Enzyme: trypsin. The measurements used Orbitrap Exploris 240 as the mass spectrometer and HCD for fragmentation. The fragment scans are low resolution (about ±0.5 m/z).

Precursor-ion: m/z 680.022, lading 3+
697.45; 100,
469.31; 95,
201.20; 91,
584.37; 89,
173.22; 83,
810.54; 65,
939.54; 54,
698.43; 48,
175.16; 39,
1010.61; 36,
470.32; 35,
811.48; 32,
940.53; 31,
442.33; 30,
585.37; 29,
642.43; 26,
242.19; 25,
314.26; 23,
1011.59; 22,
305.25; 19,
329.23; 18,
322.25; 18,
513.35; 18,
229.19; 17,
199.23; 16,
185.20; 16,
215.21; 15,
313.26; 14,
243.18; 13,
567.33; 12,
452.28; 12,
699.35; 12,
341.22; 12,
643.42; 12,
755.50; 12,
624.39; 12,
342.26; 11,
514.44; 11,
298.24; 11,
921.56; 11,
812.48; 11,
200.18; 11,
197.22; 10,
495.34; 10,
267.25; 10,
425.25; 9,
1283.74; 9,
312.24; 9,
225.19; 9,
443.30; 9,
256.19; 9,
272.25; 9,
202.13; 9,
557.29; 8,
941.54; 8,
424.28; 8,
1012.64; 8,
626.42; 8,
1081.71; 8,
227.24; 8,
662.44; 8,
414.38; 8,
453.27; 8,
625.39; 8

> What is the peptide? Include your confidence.
TVIQAEIDSAAELIDFFR - very strong, 99%

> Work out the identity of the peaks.
| m/z | ion |
|---|---|
| 173.22 | a2 |
| 175.16 | y1 |
| 201.20 | b2 |
| 305.25 | y2-NH3 |
| 314.26 | b3 |
| 322.25 | y2 |
| 414.38 | a4 |
| 424.28 | b4-H2O |
| 425.25 | b4-NH3 |
| 442.33 | b4 |
| 443.30 | b4 13C |
| 452.28 | y3-NH3 |
| 469.31 | y3 |
| 470.32 | y3 13C |
| 495.34 | b5-H2O |
| 513.35 | b5 |
| 567.33 | y4-NH3 |
| 584.37 | y4 |
| 585.37 | y4 13C |
| 624.39 | b6-H2O |
| 642.43 | b6 or y11(2+) |
| 662.44 | b13-H2O(2+) |
| 697.45 | y5 |
| 698.43 | y5 13C |
| 755.50 | b7 |
| 810.54 | y6 |
| 811.48 | y6 13C |
| 921.56 | y7-H2O |
| 939.54 | y7 |
| 940.53 | y7 13C |
| 1010.61 | y8 |
| 1011.59 | y8 13C |
| 1081.71 | y9 |
| 1283.74 | y11 |

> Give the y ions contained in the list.
y1, y2, y3, y4, y5, y6, y7, y8, y9 and y11.

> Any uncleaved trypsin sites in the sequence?
No site was missed.